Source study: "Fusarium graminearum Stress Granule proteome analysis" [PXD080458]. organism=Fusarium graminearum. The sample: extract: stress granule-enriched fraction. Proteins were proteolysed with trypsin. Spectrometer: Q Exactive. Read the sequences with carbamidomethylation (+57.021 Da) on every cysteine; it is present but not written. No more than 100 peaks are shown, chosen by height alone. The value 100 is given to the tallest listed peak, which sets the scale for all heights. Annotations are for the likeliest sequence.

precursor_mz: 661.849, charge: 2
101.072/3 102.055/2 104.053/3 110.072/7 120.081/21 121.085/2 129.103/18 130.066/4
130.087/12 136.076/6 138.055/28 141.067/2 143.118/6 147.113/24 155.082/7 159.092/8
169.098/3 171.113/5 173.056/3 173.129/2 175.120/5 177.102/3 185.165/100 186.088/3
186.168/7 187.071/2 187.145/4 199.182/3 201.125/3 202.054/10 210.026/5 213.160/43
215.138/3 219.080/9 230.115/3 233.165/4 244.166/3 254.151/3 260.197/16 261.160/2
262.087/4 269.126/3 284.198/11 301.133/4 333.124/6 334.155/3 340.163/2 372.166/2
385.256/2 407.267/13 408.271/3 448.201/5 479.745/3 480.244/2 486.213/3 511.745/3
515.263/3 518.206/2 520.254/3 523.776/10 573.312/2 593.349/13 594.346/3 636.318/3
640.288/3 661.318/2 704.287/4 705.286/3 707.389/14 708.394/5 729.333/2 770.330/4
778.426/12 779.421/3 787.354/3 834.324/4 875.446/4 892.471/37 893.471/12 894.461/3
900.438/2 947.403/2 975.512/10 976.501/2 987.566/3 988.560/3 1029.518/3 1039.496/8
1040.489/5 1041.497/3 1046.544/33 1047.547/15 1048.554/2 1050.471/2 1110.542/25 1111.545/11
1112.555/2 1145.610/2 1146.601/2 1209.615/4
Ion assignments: y1 +K (147.113) | y2 +L (260.197) | y3 +F (407.267) | y4 +W (593.349) | y5 +N (707.389) | y6 +A (778.426) | y7 +N (892.471) | y8^2 +M(ox) (520.254) | y9 +A (1110.542) | y10 +V (1209.615) | b2 +IV (213.160) | b3 +A (284.198) | y1-H2O (129.103) | y1-NH3 (130.087) | y7-NH3 (875.446) | y8-CH4SO (975.512) | y8-NH3^2 (511.745) | y9-CH4SO (1046.544) | y10-CH4SO (1145.610) | a2 (185.165) | int. VA-CO (143.118) | int. VA (171.113) | int. NA (186.088) | int. AM(ox) (219.080) | int. FL-CO (233.165) | int. FL (261.160) | int. M(ox)N (262.087) | int. NW (301.133) | int. AM(ox)N (333.124) | int. WF (334.155) | int. ANW (372.166) | int. NWF (448.201) | int. NANW (486.213) | M immonium (104.053) | F immonium (120.081) | W immonium (159.092) | F immonium+i (121.085) | a2+i (186.168) | y3+i (408.271) | y5+i (708.394) | y7+i (893.471) | y9-CH4SO+i (1047.547) | y9-CH4SO+2i (1048.554) | y9+i (1111.545) | y9+2i (1112.555)
What it could be:
1. IVAM(ox)NANWFLK [0.99]
Elemental formula: C62H95N15O15S
Explained intensity: 71%
Cleavages seen: 10 of 10
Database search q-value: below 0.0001
From protein: rRNA 2'-O-methyltransferase fibrillarin (FUG_LOCUS512013, A0A2H3HP16)
Residues: 251-261
Protein's organism: Gibberella zeae
Neutral mass: 1321.683 Da